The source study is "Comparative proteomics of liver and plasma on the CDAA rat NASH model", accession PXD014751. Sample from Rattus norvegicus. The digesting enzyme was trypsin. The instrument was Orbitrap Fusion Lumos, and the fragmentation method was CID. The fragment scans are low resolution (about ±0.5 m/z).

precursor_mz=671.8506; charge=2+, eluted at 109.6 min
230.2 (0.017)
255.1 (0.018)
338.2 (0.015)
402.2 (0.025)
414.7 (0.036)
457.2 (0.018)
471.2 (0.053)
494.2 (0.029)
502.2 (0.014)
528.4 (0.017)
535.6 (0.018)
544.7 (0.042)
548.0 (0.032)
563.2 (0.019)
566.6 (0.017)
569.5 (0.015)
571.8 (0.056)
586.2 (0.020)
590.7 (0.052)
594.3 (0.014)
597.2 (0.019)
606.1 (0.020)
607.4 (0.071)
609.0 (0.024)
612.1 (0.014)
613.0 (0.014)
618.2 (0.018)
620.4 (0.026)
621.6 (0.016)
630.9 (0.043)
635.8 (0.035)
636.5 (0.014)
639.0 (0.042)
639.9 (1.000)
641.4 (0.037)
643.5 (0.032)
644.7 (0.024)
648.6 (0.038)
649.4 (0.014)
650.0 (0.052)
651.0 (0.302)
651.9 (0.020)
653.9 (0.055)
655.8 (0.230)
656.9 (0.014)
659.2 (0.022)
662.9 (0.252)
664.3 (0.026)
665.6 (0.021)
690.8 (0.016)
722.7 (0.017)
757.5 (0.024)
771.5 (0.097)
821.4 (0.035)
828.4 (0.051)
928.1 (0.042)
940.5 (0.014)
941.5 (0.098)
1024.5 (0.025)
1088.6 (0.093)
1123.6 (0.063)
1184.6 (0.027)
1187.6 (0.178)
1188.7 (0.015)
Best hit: (tmt)-ENLGQGIM(ox)VH
Conf.: 99%
PTMs: a TMT 6/10/11-plex tag on the N-terminus and oxidation on M8 | Chemical formula: C54[13C]4H96N15[15N]O18S | Precursor mass error: -3.5 ppm | Explained intensity: 24% | Bonds covered: 7 of 9 | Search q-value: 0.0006 | Source protein: Epoxide hydrolase 1 (Ephx1, P07687) | Protein positions: 376-385 | Protein's organism: Rattus norvegicus | Termini: one end was not made by the enzyme
Peak identities: 255.1 [y2], 402.2 [y3], 586.2 [b3], 643.5 [b4], 662.9 [precursor-H2O^2], 757.5 [y7], 771.5 [b5], 828.4 [b6], 941.5 [b7], 1088.6 [b8], 1187.6 [b9], 1188.7 [b9 M+1]